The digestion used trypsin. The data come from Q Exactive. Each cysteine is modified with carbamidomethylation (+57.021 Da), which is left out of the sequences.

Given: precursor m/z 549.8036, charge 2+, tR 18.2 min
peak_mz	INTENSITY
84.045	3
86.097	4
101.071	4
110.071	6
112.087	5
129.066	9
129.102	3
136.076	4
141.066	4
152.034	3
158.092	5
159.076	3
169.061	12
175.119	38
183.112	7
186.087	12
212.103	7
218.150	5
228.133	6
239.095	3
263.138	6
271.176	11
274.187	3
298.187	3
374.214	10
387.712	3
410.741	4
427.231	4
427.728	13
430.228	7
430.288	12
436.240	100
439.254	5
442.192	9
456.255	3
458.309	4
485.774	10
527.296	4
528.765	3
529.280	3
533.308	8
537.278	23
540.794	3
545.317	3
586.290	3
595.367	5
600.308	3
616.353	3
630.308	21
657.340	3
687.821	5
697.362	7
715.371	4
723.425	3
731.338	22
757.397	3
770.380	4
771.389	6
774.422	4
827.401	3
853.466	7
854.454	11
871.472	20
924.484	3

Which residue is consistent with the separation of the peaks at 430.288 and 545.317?
Spacing 115.029 -> aspartate (D), residue mass 115.027.

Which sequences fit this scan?
- GAVPSAADVRR, probability 0.98

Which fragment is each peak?
101.071 -> a2 | 112.087 -> imm. R-NH3 | 129.066 -> b2 | 141.066 -> int SA-H2O | 158.092 -> y1-NH3 | 159.076 -> int SA | 175.119 -> y1 | 228.133 -> b3 | 387.712 -> y7(2+) | 427.231 -> y8-H2O(2+) | 427.728 -> y8-NH3(2+) | 430.288 -> y3 | 436.240 -> y8(2+) | 442.192 -> int PSAAD | 485.774 -> y9(2+) | 540.794 -> parent-H2O(2+) | 545.317 -> y4 | 616.353 -> y5 | 757.397 -> y7-NH3 | 774.422 -> y7 | 853.466 -> y8-H2O | 854.454 -> y8-NH3 | 871.472 -> y8 | 924.484 -> b10

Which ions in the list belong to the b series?
b2, b3 and b10.